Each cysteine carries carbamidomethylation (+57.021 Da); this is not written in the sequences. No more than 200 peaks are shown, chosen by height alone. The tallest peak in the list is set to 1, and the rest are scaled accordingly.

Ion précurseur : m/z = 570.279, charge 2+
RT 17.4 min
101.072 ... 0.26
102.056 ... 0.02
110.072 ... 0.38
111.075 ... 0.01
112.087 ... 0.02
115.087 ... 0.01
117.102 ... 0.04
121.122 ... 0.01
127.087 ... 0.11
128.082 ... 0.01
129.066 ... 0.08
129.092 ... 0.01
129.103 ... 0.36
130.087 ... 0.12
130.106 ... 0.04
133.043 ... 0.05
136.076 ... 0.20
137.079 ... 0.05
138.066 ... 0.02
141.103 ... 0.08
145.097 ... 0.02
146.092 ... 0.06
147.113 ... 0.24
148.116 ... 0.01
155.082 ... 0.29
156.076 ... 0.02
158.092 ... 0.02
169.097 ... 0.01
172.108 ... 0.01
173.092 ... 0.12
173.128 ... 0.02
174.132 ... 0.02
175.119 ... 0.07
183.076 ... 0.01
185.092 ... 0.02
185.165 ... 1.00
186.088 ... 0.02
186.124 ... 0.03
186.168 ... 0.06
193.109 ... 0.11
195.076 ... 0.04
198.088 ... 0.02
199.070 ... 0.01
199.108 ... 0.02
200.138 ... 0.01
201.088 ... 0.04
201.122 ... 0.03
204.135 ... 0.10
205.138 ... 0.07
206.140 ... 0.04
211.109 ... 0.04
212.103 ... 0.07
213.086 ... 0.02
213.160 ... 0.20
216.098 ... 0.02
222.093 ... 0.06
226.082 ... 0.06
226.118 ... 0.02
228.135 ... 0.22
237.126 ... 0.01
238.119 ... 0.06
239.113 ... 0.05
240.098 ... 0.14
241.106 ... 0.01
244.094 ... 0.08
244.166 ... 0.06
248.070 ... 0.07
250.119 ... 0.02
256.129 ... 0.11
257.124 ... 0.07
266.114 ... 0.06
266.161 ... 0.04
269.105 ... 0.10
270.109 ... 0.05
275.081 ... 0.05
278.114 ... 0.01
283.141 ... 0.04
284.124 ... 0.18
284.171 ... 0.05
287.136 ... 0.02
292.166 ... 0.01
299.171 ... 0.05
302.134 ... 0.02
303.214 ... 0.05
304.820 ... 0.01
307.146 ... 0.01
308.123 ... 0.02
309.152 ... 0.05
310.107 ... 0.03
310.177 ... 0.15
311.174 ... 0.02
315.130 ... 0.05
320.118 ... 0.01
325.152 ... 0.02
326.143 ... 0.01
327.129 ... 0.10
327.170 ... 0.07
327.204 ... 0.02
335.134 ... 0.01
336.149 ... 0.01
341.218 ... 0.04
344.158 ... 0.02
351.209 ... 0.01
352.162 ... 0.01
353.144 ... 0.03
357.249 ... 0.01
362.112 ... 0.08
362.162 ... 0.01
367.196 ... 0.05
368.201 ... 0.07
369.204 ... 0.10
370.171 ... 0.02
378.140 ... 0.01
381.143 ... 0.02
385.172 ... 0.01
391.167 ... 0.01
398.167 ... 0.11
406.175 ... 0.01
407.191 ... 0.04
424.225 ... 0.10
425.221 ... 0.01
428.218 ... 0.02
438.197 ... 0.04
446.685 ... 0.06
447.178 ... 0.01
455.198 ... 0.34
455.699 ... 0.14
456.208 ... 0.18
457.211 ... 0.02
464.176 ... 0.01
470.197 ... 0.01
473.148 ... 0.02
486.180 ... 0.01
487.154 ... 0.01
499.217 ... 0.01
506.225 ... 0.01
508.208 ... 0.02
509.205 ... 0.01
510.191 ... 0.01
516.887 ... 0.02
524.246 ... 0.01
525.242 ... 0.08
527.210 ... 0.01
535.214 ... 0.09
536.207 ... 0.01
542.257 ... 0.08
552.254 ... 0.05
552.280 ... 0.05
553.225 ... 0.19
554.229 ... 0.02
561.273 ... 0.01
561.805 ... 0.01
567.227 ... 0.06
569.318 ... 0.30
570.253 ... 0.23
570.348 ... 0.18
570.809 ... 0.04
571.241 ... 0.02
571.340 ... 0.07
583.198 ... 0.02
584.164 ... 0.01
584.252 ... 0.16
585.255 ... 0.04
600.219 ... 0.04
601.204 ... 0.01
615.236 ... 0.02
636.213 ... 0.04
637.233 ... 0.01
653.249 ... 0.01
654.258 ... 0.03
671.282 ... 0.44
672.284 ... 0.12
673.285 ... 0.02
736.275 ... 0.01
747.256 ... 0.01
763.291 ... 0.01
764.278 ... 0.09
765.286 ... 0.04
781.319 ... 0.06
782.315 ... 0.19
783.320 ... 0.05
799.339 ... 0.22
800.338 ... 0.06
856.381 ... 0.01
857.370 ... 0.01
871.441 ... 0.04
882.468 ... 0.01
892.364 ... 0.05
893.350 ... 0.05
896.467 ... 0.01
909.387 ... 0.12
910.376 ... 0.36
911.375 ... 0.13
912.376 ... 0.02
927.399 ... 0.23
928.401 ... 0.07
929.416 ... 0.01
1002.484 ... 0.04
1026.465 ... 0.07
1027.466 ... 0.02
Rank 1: LVQQSCNYK - 99%
Formula: C48H78N14O16S
Calculated mass: 1138.5441 Da
Bond coverage: 7 of 8
From protein: NHP2-like protein 1 (SNU13, P55769)
Position in protein: 25-33
Protein's organism: Homo sapiens
Neutral mass: 1138.543 Da
Assignments: y1 +K 147.113 | y2 +Y 310.177 | y4 +CN 584.252 | y5 +S 671.282 | y6 +Q 799.339 | y7 +Q 927.399 | y8 +V 1026.465 | b2 +LV 213.160 | b3 +Q 341.218 | y1-18 129.103 | y1-17 130.087 | y2-18 292.166 | y3-17 407.191 | y4-17 567.227 | y5-17 654.258 | y6-17 782.315 | y6-18(2+) 391.167 | y7-18 909.387 | y7-17 910.376 | y7-18(2+) 455.198 | a2 185.165 | precursor-18(2+) 561.273 | int. QS-18 198.088 | int. VQ-28 200.138 | int. QS 216.098 | int. VQ 228.135 | int. SC 248.070 | int. NY-28 250.119 | int. QQ 257.124 | int. CN 275.081 | int. NY 278.114 | int. QQS 344.158 | int. SCN 362.112 | imm Q 101.072 | imm C(cam) 133.043 | imm Y 136.076 | y1-18+i 130.106 | imm Y+i 137.079 | y1+i 148.116 | a2+i 186.168 | y7-18(2+)+i 455.699 | y4+i 585.255 | y5+i 672.284 | y5+2i 673.285 | y6-17+i 783.320 | y6+i 800.338 | y7-17+i 911.375 | y7-17+2i 912.376 | y7+i 928.401 | y8+i 1027.466

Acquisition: Source species: Homo sapiens. Experimental condition: material: liver tissue; method: LC-MS/MS, Q Exactive HF. Ion dissociation was performed by HCD.